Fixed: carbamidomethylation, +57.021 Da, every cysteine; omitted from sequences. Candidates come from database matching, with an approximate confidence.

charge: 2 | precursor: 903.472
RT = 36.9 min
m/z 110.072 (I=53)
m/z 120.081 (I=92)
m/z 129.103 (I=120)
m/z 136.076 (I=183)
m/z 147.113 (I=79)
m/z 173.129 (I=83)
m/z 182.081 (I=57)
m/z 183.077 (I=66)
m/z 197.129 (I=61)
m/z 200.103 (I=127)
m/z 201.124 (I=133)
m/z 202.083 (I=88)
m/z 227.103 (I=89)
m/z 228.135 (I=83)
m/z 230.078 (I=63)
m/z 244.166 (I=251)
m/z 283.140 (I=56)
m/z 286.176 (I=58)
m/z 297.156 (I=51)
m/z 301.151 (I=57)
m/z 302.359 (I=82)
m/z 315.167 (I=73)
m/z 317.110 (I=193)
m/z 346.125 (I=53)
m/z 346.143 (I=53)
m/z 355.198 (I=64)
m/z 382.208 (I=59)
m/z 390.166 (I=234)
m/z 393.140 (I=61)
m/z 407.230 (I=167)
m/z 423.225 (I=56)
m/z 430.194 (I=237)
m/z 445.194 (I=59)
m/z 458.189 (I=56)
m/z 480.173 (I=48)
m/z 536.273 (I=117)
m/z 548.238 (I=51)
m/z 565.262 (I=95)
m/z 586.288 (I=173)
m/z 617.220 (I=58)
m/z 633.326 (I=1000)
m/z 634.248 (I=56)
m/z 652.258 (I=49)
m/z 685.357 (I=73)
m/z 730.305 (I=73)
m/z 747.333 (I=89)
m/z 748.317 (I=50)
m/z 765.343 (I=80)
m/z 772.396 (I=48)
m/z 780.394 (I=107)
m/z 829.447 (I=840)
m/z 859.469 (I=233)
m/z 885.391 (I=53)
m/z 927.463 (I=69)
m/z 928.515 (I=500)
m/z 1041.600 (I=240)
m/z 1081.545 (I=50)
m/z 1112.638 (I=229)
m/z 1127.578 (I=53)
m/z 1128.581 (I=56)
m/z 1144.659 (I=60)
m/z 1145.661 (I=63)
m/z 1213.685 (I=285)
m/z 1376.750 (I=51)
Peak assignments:
y1 147.113
y2 244.166
y3 407.230
y4 536.273
y5 633.326
y7 829.447
y8 928.515
y9 1041.600
y10 1112.638
y11 1213.685
y12 1376.750
b2 201.124
b3 315.167
b4 430.194
b7 765.343
y1-H2O 129.103
b3-H2O 297.156
b7-H2O 747.333
b7-NH3 748.317
a2 173.129
internal-VP 197.129
internal-SN 202.083
internal-PE 227.103
internal-ND 230.078
internal-TAI 286.176
internal-SND 317.110
internal-PEY 390.166
internal-NDY 393.140
internal-PVPE 423.225
internal-SNDY 480.173
internal-PVPEY 586.288
immonium Y 136.076
Assignment: LSNDYTAIVPVPEYPK, 0.99
Formula: C84H128N18O26
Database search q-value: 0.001
Precursor neutral mass: 1804.929 Da

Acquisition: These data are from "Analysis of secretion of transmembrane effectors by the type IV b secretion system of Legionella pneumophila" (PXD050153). The sample was taken from Legionella pneumophila. Sucrose gradient membrane fractionation into 12 fractions, optional 8 M urea extraction, SDS-PAGE, in-gel trypsin/chymotrypsin digestion; Easy-nLC 1200 reversed phase 57 or 87 min gradient, Q Exactive HF data-dependent HCD. The proteins were cleaved with trypsin. Acquired with HCD fragmentation.